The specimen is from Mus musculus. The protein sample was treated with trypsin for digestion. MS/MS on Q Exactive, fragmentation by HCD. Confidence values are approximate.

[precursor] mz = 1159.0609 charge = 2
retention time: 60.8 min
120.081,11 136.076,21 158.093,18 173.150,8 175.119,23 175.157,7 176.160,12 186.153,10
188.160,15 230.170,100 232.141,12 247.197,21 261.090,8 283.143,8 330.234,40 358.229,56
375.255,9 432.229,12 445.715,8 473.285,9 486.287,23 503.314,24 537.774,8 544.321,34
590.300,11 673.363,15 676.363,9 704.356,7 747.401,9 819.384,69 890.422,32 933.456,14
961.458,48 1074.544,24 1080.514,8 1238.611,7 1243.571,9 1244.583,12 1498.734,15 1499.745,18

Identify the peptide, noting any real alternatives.
[TMT6plex]-QQW[Dioxidation]DAAIYFMEEALQGR
Reliability: strong, 90%
Alternative assignments: none

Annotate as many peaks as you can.
120.081: imm(F) | 136.076: imm(Y) | 158.093: y1-NH3 | 175.119: y1 | 230.170: whole tag | 232.141: y2 | 261.090: internal-ME | 330.234: a1 | 358.229: b1 | 473.285: y4 | 486.287: b2 | 544.321: y5 | 673.363: y6 | 676.363: a3 | 704.356: b3 | 819.384: b4 | 890.422: b5 | 961.458: b6 | 1074.544: b7 | 1080.514: y9 | 1243.571: y10 | 1244.583: y10 isotope | 1498.734: y13 | 1499.745: y13 isotope

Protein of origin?
Dynamin-like GTPase OPA1, mitochondrial (Opa1, P58281), residues 739 to 755; it is shared, with other genes numbering 1.

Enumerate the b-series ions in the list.
b1, b2, b3, b4, b5, b6 and b7.